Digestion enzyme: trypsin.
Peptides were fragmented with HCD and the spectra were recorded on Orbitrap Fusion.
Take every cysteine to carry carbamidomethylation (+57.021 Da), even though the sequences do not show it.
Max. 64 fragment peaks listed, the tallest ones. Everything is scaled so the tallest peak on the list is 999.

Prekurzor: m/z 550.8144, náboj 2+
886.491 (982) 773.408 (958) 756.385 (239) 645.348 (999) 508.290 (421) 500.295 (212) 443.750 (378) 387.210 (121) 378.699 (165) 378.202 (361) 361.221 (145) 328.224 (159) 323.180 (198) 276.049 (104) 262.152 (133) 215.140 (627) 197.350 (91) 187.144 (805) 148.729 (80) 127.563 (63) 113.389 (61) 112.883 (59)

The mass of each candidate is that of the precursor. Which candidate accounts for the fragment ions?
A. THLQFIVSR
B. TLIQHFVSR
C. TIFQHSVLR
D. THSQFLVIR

B (TLIQHFVSR). For the b and y ions, the match counts are 3 for A, 12 for B, 4 for C and 1 for D.

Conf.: 0.99
Fragment matches: 645.348 (y5), 886.491 (y7), 773.408 (y6), 187.144 (a2), 215.140 (b2), 508.290 (y4), 443.750 (y7++), 378.202 (y6-H2O++), 756.385 (y6-NH3), 500.295 (y8++), 323.180 (y5++), 378.699 (y6-NH3++), 328.224 (b3), 361.221 (y3), 262.152 (y2), 387.210 (y6++)